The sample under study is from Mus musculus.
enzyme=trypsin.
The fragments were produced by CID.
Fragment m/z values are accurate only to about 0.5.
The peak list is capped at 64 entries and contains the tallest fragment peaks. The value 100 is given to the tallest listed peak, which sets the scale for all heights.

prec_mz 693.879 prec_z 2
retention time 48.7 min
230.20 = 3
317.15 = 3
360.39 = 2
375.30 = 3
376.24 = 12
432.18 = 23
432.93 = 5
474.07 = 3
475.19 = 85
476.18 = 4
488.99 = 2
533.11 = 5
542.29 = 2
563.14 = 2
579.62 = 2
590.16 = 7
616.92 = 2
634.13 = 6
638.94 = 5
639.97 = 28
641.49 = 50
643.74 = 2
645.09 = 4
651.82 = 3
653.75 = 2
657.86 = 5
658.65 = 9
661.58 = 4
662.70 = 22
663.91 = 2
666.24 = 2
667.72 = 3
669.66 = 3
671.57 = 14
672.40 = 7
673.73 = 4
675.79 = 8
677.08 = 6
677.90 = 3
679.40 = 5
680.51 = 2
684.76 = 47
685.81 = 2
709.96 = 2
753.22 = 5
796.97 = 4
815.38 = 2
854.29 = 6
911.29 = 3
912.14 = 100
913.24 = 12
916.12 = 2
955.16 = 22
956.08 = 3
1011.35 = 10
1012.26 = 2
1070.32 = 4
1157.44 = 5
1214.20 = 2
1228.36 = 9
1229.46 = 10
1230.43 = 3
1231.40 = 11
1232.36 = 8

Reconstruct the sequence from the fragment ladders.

Precursor (2+) at m/z 693.879: neutral mass 1385.743 Da.

y series read C-terminus first; origin at water plus a proton (19.018):
y1 376.24: +357.22 = K(+229.16)
y2 475.19: +98.95 = V
y3 590.16: +114.97 = D
y4 753.22: +163.06 = Y
y5 854.29: +101.07 = T
y7 1070.32: +216.03 = perhaps D + T, or E + S (order unknown)
Difference between MH+ and the last y ion: 316.43 = S with the terminal +229.16

b-ion ladder, read starting at the N-terminus, from a single proton (1.007):
b1 317.15: +316.14 = S with the terminal +229.16
b2 432.18: +115.03 = D
b3 533.11: +100.93 = T
b4 634.13: +101.02 = T
b6 912.14: +278.01 = perhaps D + Y, or F + M, or M + M(+15.99) (order unknown)
b7 1011.35: +99.21 = V
Step from the final b ion to the whole peptide (MH+ - H2O): 357.39 = K(+229.16)

(tmt)-SDTTYDVK(tmt), calculated mass 1385.744 Da, is the peptide that was matched.

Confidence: confident
What each peak is:
* 376.24 = y1
* 475.19 = y2
* 590.16 = y3
* 753.22 = y4
* 854.29 = y5
* 1070.32 = y7
* 317.15 = b1
* 432.18 = b2
* 533.11 = b3
* 634.13 = b4
* 912.14 = b6
* 1011.35 = b7
* 684.76 = p-18(2+)
* 476.18 = y2 isotope
* 913.24 = b6 isotope
* 1012.26 = b7 isotope